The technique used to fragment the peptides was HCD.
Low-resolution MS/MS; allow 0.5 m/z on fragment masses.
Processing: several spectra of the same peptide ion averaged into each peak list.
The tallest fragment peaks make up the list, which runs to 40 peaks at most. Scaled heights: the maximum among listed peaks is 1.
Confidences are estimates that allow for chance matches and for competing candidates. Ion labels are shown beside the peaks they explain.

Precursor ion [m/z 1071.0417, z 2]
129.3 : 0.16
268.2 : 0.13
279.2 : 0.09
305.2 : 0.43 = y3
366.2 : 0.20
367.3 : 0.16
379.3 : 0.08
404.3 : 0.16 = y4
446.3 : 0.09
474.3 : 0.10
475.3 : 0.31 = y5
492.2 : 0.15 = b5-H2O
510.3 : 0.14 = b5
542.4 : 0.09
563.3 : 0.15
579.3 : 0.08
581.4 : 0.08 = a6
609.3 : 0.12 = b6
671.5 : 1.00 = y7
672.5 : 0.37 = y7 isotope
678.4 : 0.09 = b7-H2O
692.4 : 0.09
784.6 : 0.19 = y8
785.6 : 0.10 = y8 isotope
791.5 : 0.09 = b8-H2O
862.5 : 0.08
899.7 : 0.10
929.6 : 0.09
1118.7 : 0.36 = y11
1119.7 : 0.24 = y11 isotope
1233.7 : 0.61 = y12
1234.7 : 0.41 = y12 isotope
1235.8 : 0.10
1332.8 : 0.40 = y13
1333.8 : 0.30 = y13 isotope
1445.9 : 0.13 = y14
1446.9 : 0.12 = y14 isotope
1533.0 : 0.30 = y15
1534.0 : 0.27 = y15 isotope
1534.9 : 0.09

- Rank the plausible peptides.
  GSSYDVSLVDGYNLPVAVSAK
Confidence: 0.99

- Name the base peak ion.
  m/z: 671.5 | Ion: y7 | Description: the last 7 residues (PVAVSAK), charge 1+

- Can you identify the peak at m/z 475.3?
  m/z 475.3 is y5: the last 5 residues (AVSAK), charge 1+.